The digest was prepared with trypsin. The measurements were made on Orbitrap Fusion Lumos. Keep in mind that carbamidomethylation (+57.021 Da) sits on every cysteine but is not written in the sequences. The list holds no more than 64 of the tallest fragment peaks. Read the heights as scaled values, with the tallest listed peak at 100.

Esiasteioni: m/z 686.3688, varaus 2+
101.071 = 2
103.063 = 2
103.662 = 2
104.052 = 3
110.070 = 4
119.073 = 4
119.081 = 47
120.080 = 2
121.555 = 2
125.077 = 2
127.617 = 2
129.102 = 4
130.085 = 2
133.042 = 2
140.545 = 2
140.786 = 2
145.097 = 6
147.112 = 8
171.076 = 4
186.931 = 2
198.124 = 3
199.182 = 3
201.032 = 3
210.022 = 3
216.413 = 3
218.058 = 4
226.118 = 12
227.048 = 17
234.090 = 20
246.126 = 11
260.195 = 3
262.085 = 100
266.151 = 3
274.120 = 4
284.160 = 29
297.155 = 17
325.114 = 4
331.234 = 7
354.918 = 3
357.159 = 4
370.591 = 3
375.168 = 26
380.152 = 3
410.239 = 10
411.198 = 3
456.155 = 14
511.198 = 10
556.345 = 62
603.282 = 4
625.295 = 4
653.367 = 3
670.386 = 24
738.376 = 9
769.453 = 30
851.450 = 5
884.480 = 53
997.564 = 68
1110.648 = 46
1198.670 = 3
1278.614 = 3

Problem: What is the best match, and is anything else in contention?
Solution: TCILDVNPQALK 0.99

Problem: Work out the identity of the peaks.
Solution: 262.085 -> b(2), 997.564 -> y(9), 556.345 -> y(5), 884.480 -> y(8), 1110.648 -> y(10), 769.453 -> y(7), 375.168 -> b(3), 670.386 -> y(6), 234.090 -> a(2), 297.155 -> internal PQA, 226.118 -> internal PQ, 246.126 -> internal CI-CO, 410.239 -> internal PQAL, 147.112 -> y(1), 331.234 -> y(3), 357.159 -> b(3)-H2O, 129.102 -> y(1)-H2O, 274.120 -> internal CI, 603.282 -> b(5), 198.124 -> internal PQ-CO, 260.195 -> y(2), 411.198 -> internal NPQA, 133.042 -> immonium C(cam), 130.085 -> y(1)-NH3, 101.071 -> immonium Q

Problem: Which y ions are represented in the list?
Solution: y1, y2, y3, y5, y6, y7, y8, y9 and y10.

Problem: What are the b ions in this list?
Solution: b2, b3 and b5.

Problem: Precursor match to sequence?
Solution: m/z (calc) = 686.3687; error = +0.2 ppm.